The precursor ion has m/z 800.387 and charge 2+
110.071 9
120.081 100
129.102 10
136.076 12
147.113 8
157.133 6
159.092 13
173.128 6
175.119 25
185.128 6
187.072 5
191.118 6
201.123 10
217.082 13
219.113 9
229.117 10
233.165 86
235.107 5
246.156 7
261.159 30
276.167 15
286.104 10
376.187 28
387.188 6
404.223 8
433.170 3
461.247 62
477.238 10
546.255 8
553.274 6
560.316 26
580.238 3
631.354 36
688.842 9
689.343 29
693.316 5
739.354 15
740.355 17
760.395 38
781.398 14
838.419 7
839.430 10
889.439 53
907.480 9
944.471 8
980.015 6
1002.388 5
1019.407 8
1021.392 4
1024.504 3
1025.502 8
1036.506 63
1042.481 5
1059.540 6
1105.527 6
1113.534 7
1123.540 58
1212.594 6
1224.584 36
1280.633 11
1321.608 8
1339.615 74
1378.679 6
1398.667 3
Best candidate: FLDTSFEEAVGQTR
How sure: 99%
PTMs: none; Molecular formula: C70H106N18O25; Bond coverage: 12 of 13
What each peak is:
110.071 9 ?
120.081 100 imm. F
129.102 10 ?
136.076 12 ?
147.113 8 ?
157.133 6 ?
159.092 13 ?
173.128 6 ?
175.119 25 y1+
185.128 6 ?
187.072 5 ?
191.118 6 ?
201.123 10 internal LD-CO
217.082 13 internal DT
219.113 9 ?
229.117 10 internal LD
233.165 86 a2+
235.107 5 internal SF
246.156 7 ?
261.159 30 b2+
276.167 15 y2+
286.104 10 ?
376.187 28 b3+
387.188 6 ?
404.223 8 y3+
433.170 3 ?
461.247 62 y4+
477.238 10 b4+
546.255 8 b5-H2O+
553.274 6 ?
560.316 26 y5+
580.238 3 ?
631.354 36 y6+
688.842 9 ?
689.343 29 ?
693.316 5 ?
739.354 15 ?
740.355 17 ?
760.395 38 y7+
781.398 14 ?
838.419 7 ?
839.430 10 ?
889.439 53 y8+
907.480 9 ?
944.471 8 ?
980.015 6 ?
1002.388 5 ?
1019.407 8 ?
1021.392 4 ?
1024.504 3 ?
1025.502 8 ?
1036.506 63 y9+
1042.481 5 ?
1059.540 6 ?
1105.527 6 y10-H2O+
1113.534 7 ?
1123.540 58 y10+
1212.594 6 ?
1224.584 36 y11+
1280.633 11 ?
1321.608 8 y12-H2O+
1339.615 74 y12+
1378.679 6 ?
1398.667 3 ?

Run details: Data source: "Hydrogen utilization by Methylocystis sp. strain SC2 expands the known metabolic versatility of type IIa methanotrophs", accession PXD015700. Biological source: Methylocystis hydrogenophila. The study tests whether the type IIa methanotroph Methylocystis sp. strain SC2 can use hydrogen together with methane to raise biomass and protein yield. Cultures were grown at different CH4/O2 ratios with or without added H2, and their proteomes were compared by label-free proteomics. Recorded for this sample: strain: SC2; material: cells. Peptides were produced with trypsin as the protease. MS used: Q Exactive.